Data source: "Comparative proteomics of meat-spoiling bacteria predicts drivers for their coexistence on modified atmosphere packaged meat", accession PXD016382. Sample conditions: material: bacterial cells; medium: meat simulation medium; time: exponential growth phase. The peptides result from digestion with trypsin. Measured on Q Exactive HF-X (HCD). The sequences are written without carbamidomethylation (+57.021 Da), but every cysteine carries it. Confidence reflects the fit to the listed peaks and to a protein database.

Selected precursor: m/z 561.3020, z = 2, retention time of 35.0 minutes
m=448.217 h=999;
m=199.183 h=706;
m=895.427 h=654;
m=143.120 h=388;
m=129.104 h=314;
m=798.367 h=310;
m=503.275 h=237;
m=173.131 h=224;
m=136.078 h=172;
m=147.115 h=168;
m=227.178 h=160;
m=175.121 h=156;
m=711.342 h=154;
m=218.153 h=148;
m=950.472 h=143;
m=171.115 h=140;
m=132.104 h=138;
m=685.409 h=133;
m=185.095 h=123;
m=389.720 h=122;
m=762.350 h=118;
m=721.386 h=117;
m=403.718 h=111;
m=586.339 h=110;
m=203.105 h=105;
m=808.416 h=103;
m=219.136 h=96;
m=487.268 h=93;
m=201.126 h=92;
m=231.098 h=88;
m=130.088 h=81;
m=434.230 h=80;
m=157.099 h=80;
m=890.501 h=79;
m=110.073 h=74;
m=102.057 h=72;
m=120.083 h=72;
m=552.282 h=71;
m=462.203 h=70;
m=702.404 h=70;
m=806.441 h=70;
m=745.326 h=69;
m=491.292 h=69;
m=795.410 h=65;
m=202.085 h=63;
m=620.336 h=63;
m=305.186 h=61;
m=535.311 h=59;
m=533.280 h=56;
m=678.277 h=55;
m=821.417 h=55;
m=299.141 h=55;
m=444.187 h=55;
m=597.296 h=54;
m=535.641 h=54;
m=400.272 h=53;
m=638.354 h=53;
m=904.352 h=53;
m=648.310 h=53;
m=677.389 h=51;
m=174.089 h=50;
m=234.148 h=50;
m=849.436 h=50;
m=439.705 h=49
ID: LLPSNYSEAK
Probability: 0.99
Other contenders: none
Modified residues: none | Chemical formula: C50H80N12O17 | Precursor mass error: +11.6 ppm | Backbone bonds with an ion: 7 of 9 | Protein's organism: Carnobacterium maltaromaticum | Neutral mass: 1120.589 Da
Ions assigned: imm E at 102.057 | y1-H2O+ at 129.104 | y1-NH3+ at 130.088 | imm Y at 136.078 | y1+ at 147.115 | int. PS-CO at 157.099 | int. SN-CO at 174.089 | int. PS at 185.095 | a2+ at 199.183 | y2-NH3+ at 201.126 | int. SN at 202.085 | y2+ at 218.153 | b2+ at 227.178 | int. PSN at 299.141 | y4+ at 434.230 | y8-NH3++ at 439.705 | y8++ at 448.217 | int. PSNY at 462.203 | y5+ at 597.296 | y6+ at 711.342 | y7+ at 798.367 | y8+ at 895.427